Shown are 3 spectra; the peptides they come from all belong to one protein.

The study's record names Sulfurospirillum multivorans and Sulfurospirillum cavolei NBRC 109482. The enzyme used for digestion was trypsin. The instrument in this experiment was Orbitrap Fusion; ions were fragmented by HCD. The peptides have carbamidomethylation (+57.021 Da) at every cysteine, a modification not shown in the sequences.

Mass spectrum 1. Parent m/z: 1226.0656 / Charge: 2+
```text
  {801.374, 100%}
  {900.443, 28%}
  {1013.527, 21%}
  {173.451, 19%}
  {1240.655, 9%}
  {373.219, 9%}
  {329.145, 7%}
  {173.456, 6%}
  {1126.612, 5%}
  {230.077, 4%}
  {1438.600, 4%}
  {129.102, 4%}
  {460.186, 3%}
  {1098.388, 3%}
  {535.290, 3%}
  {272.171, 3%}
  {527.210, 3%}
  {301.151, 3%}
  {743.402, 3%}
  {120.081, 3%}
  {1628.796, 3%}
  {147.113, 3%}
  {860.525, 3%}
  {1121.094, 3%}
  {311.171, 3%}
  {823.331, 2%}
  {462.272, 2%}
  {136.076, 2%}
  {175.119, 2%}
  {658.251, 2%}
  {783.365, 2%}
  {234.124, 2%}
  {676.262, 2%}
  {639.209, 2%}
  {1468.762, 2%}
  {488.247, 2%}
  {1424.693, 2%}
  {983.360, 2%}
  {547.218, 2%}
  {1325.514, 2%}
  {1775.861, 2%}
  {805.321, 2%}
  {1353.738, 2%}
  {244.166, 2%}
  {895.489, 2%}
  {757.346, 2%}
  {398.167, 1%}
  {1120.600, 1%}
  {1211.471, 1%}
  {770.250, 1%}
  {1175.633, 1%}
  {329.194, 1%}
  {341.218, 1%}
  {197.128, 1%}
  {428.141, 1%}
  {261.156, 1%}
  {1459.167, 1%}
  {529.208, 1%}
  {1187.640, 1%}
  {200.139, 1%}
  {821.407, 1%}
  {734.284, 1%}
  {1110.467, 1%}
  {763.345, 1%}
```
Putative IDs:
1. DGGVMSEFCDINIIVPSEDTPR (0.99)
Labelled peaks: y7 801.37; y8 900.44; y9 1013.53; y11 1240.66; y3 373.22; b4 329.15; y10 1126.61; b3 230.08; b13 1438.60; b5 460.19; b10 1098.39; y2 272.17; a4 301.15; imm(F) 120.08; y14 1628.80; b8 823.33; y1 175.12; b7-H2O 658.25; y7-H2O 783.37; b7 676.26; y13 1468.76; y4 488.25; b9 983.36; b6 547.22; b12 1325.51; y15 1775.86; b8-H2O 805.32; y12 1353.74; b11 1211.47; int INI 341.22; int VP 197.13; b6-H2O 529.21

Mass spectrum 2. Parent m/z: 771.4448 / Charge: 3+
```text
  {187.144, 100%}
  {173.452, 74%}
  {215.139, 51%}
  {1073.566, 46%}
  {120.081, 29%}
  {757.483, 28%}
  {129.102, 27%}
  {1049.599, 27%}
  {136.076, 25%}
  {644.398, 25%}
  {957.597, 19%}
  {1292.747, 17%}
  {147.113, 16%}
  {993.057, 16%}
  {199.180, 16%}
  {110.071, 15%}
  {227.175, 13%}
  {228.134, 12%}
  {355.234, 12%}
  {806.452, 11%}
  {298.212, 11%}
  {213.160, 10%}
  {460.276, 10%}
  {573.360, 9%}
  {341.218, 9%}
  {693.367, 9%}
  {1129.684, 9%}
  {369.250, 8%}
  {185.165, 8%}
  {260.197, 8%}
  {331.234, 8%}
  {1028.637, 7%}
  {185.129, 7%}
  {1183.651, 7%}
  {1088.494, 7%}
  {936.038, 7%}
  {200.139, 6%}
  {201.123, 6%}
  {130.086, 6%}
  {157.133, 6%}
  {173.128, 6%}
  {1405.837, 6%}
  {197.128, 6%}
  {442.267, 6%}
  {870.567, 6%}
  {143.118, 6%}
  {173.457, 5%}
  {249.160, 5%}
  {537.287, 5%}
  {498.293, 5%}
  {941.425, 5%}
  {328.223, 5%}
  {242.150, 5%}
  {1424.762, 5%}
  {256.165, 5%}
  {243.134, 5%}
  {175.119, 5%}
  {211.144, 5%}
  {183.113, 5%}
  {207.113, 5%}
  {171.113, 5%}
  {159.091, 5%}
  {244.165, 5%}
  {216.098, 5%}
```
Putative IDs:
1. TLLNLQSHIYTASIIAIEALK (0.99)
Labelled peaks: a2 187.14; b2 215.14; y7 757.48; y1-H2O 129.10; y19++ 1049.60; imm(Y) 136.08; y6 644.40; y9 957.60; y12 1292.75; y1 147.11; y18++ 993.06; int LL-CO 199.18; imm(H) 110.07; int LL 227.18; int LN 228.13; y15-H2O++ 806.45; int IIA 298.21; y4 460.28; y5 573.36; int LLN 341.22; y11 1129.68; y2 260.20; y3 331.23; y10 1028.64; int IA 185.13; b10 1183.65; y17++ 936.04; int LN-CO 200.14; int SI 201.12; y1-NH3 130.09; int IA-CO 157.13; int SI-CO 173.13; y13 1405.84; b2-H2O 197.13; b4 442.27; y8 870.57; b3 328.22; int LQ 242.15; b13-H2O 1424.76; int IE 243.13; int SI-H2O 183.11; int QS 216.10

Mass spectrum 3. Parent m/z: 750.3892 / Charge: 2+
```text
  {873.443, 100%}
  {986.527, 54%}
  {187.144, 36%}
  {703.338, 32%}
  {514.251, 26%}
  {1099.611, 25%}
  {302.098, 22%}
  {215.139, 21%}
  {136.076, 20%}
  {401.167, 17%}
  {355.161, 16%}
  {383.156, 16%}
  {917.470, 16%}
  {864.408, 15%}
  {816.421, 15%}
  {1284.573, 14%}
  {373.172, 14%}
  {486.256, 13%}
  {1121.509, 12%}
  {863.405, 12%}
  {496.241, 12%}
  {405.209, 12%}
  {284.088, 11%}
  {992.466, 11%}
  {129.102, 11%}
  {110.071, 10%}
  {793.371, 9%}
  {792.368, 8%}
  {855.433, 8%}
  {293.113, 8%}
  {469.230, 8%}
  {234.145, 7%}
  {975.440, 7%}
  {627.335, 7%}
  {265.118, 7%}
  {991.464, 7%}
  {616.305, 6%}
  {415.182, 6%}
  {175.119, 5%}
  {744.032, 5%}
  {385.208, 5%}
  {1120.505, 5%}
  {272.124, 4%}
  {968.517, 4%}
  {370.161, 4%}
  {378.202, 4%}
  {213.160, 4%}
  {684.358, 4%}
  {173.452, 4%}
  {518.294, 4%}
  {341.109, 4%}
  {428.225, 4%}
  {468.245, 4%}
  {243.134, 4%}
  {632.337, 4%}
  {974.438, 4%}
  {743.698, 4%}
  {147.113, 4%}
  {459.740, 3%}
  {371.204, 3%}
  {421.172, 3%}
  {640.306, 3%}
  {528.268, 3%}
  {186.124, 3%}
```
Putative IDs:
1. EGDVLIGISTSGHSK (0.99)
Labelled peaks: y9 873.44; y10 986.53; y7 703.34; b5 514.25; y11 1099.61; b3 302.10; b4 401.17; b4-H2O 383.16; y8 816.42; a4 373.17; a5 486.26; b5-H2O 496.24; b3-H2O 284.09; y1-H2O 129.10; imm(H) 110.07; y9-H2O 855.43; y2 234.15; b6 627.34; y6 616.31; int GDVL 385.21; int GDV 272.12; y10-H2O 968.52; int VL 213.16; b7 684.36; y4 428.23; y1 147.11; y3 371.20

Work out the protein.
Phosphoheptose isomerase (gmhA, A0AA86APY8, Sulfurospirillum multivorans).

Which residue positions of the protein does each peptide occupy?
TLLNLQSHIYTASIIAIEALK (19-39), EGDVLIGISTSGHSK (109-123), DGGVMSEFCDINIIVPSEDTPR (146-167).

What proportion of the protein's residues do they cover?
covered=58; length=191 residues; coverage=30%